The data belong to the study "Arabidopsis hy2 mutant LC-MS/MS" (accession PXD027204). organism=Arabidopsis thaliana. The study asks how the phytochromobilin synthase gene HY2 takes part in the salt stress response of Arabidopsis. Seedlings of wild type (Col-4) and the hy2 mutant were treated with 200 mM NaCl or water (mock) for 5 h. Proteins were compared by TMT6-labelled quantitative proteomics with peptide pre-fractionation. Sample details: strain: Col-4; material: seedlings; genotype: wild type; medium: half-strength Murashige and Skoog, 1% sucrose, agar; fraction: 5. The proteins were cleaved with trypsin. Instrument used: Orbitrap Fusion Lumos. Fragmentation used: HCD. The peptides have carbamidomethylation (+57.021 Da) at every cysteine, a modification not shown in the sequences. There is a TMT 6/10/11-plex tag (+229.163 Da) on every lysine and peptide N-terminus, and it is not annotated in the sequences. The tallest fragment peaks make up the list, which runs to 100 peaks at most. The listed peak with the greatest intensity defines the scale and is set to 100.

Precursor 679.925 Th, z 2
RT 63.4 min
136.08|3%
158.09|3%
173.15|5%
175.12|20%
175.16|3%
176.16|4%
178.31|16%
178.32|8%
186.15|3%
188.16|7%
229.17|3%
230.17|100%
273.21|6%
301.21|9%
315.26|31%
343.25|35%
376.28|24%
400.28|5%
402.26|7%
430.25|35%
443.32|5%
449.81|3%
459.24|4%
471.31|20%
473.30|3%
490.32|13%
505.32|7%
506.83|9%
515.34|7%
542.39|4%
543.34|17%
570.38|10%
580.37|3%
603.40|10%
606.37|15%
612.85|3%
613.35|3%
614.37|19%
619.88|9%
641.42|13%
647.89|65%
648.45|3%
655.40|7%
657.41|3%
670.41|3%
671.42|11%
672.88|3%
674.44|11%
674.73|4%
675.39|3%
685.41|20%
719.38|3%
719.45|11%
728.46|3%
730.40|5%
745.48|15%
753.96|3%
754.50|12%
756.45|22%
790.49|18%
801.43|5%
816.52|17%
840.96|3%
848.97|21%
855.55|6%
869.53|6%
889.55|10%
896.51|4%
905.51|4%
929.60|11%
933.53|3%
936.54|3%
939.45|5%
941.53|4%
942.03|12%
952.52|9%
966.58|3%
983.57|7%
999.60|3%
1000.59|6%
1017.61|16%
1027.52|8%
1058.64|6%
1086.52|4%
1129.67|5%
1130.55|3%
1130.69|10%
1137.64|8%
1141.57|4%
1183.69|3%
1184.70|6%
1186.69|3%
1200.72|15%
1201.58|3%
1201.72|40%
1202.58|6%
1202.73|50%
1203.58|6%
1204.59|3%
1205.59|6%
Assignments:
y1 376.28
y2 490.32
y3 603.40
y4 674.44
y5 745.48
y6 816.52
y7 929.60
y8 1058.64
b1 301.21
b2 430.25
b3 543.34
b4 614.37
b5 685.41
b6 756.45
b7 869.53
b8 983.57
y2-NH3 473.30
y4-NH3 657.41
y5-NH3 728.46
a1 273.21
a2 402.26
a3 515.34
precursor-NH3^2 671.42
intact tag 230.17
Top hit: AEIAAALNK (confidence 0.99)
Elemental formula: C55[13C]8H109N13[15N]2O17
Theoretical neutral mass: 1357.8335 Da
Likely interfering peptide: IQVALTEK (2+, m/z 680.43): b2 471.31, y2 505.32, b3 570.38, y3 606.37, b4 641.42, y4 719.45, b5 754.50, y5 790.49, b6 855.55, y6 889.55, y7 1017.61